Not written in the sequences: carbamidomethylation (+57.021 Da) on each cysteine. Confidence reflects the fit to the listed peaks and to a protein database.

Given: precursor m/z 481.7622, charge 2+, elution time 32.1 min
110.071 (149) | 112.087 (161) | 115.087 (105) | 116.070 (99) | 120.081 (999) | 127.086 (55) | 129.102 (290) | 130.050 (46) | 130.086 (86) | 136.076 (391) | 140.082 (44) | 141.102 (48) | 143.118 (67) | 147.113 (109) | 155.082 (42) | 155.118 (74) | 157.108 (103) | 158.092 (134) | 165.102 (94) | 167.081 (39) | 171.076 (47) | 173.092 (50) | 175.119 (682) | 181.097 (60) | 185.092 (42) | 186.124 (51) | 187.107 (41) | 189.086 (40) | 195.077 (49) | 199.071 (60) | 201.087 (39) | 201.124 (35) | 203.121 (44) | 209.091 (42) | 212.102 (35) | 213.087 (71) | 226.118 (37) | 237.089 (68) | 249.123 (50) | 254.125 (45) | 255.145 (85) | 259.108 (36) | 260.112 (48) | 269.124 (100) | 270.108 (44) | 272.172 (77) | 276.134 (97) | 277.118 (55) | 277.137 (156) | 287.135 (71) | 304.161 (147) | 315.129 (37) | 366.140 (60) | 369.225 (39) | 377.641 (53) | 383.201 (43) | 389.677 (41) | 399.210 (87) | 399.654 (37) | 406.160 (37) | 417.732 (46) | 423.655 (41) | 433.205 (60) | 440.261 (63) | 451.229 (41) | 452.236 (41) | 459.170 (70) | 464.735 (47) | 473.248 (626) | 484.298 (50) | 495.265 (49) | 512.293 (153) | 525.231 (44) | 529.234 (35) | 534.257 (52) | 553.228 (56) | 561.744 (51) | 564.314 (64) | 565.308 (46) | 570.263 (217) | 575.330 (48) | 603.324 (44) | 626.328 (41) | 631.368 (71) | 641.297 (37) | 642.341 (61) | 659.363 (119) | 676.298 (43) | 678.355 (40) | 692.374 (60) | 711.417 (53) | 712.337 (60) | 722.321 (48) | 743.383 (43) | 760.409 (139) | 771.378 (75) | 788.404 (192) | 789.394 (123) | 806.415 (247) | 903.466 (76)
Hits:
- RNQLFER (99%)
Elemental formula: C41H67N15O12
Precursor mass error: +0.5 ppm
Explained intensity: 49%
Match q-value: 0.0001
Protein's organism: Bos taurus
Observed mass: 961.510 Da
Order taken from the database: none
Peak assignments: R-NH3 immonium (112.087) | F immonium (120.081) | y1-H2O (157.108) | y1-NH3 (158.092) | y1 (175.119) | FE-CO internal (249.123) | b2-NH3 (254.125) | FE-H2O internal (259.108) | FE internal (277.118) | y2-NH3 (287.135) | y2 (304.161) | b3 (399.210) | y3 (451.229) | p-NH3^2 (473.248) | a4 (484.298) | b4-NH3 (495.265) | b4 (512.293) | y4 (564.314) | a5 (631.368) | b5-NH3 (642.341) | b5 (659.363) | y5 (692.374) | a6 (760.409) | b6-NH3 (771.378) | b6 (788.404) | y6-NH3 (789.394) | y6 (806.415)

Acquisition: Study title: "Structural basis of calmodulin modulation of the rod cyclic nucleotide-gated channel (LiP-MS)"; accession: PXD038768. Species: Bos taurus. Rod outer segments in LiP buffer, calmodulin titration, 5 min proteinase K or water, boiled, deoxycholate, TCEP/iodoacetamide, trypsin/Lys-C, C18 cleanup; Easy-nLC 1200 C18 120 min gradient, Orbitrap Exploris 480, 41-window DIA; pooled DDA for library. The sample: material: rod outer segment membranes. The digestion used trypsin. Fragmentation was carried out by HCD, with Orbitrap Exploris 480 as the instrument.